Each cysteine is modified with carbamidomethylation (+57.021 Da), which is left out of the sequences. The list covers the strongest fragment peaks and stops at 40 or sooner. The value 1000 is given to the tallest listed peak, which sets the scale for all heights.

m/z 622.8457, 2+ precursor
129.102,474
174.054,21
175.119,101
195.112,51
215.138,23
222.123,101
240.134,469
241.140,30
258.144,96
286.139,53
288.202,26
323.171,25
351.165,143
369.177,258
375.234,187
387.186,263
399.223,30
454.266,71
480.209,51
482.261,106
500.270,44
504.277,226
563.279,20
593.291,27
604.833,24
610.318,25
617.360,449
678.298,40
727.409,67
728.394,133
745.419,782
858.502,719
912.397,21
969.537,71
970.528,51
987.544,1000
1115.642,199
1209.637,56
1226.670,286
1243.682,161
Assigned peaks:
| m/z | ion |
|---|---|
| 175.119 | y1 +R |
| 288.202 | y2 +L |
| 375.234 | y3 +S |
| 504.277 | y4 +E |
| 617.360 | y5 +L |
| 745.419 | y6 +Q |
| 858.502 | y7 +I |
| 987.544 | y8 +E |
| 1115.642 | y9 +K |
| 258.144 | b2 +EK |
| 387.186 | b3 +E |
| 500.270 | b4 +I |
| 727.409 | y6-H2O |
| 728.394 | y6-NH3 |
| 969.537 | y8-H2O |
| 240.134 | b2-H2O |
| 369.177 | b3-H2O |
| 482.261 | b4-H2O |
| 610.318 | b5-H2O |
Possible identities:
- EKEIQLESLR	99%
Mods: none; Mass error: -0.3 ppm; Share of listed intensity explained: 75%; Order not shown by the fragments: none

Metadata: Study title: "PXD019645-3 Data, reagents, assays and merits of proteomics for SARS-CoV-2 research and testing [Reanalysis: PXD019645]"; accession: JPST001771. Recorded for this sample: material: cells. Enzymatic digestion was performed using trypsin. MS instrument: Orbitrap Fusion Lumos.